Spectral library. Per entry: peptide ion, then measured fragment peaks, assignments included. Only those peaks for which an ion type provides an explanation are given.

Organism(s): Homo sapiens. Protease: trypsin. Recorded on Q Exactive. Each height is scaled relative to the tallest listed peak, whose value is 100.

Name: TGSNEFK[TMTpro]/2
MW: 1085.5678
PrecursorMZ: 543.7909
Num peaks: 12
305.214 9 whole tag
331.124 4 SNE internal
343.124 9 b4-NH3
360.151 5 b4
451.319 98 y1
472.165 5 b5-NH3
489.193 10 b5
598.387 100 y2
636.263 3 b6
709.419 6 y3-H2O
727.431 24 y3
841.471 6 y4
Match confidence: fairly confident, 95%